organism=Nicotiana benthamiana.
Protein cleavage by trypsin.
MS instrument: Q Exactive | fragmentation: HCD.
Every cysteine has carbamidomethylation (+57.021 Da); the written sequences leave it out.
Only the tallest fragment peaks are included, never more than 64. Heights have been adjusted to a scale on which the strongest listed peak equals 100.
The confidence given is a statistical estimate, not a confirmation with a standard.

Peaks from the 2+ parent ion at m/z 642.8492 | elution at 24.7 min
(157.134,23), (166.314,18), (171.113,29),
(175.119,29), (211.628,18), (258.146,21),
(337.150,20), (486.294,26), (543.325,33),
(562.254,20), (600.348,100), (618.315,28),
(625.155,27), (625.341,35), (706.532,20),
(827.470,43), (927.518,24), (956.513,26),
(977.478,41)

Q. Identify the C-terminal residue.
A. It is arginine (R).

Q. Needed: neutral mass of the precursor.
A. 1283.684 Da = 2 × (m/z − 1.00728).

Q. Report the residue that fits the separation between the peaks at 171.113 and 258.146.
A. Spacing 87.033 -> serine (S), residue mass 87.032.

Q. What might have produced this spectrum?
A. LGSAENLGPLTGR
Confidence: very high

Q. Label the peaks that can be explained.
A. 175.119 = y1, 543.325 = y5, 600.348 = y6, 827.470 = y8, 956.513 = y9, 171.113 = b2, 258.146 = b3

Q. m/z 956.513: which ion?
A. The ion observed at m/z 956.513 is y9. It represents the last 9 residues (ENLGPLTGR), charge 1+.

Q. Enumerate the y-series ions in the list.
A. y1, y5, y6, y8 and y9.

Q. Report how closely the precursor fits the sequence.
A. Theoretical m/z = 642.8490, thus error = +0.4 ppm.

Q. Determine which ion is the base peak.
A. At m/z 600.348 the ion is y6, which denotes the last 6 residues (GPLTGR), charge 1+.